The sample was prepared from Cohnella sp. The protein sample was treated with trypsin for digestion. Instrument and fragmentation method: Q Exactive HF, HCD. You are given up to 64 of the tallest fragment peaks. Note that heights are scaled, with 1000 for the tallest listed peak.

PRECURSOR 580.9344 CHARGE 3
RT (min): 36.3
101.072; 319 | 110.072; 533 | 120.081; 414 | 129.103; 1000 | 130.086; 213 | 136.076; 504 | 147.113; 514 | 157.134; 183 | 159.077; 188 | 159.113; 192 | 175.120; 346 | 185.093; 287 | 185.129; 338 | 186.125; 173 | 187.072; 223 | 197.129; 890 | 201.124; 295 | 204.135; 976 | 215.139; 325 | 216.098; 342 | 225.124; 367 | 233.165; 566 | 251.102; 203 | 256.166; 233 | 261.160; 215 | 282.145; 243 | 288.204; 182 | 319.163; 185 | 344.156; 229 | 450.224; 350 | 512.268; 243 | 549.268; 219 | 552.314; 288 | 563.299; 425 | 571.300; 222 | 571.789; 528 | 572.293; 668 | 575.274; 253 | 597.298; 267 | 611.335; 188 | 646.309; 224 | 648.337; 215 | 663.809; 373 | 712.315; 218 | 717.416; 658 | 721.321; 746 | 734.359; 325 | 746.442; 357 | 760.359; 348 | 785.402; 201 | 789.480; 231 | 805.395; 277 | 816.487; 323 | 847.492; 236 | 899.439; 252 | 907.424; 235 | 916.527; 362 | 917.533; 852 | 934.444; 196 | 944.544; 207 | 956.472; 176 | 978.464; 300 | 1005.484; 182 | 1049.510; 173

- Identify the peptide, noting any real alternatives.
  ADIDYGTAEAHTTYGR
Match confidence: 99%

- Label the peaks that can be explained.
  721.321 = y13++; 110.072 = immonium H; 136.076 = immonium Y; 663.809 = y12++; 175.120 = y1+; 734.359 = y6+; 805.395 = y7+; 597.298 = y5+; 282.145 = b3-H2O+; 187.072 = b2+; 712.315 = y13-H2O++; 934.444 = y8+; 159.077 = a2+; 1005.484 = y9+

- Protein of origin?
  Small ribosomal subunit protein uS3 (rpsC, A0A3D9HUF7, Cohnella phaseoli), residues 180 to 195 (other genes whose proteins hold it: 1).

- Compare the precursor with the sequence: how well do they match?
  The calculated m/z equals 580.9323; accordingly, the error equals +3.6 ppm.

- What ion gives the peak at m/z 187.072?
  Ion b2+ is the peak at m/z 187.072: the first 2 residues (AD), charge 1+.

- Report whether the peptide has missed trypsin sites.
  No, none.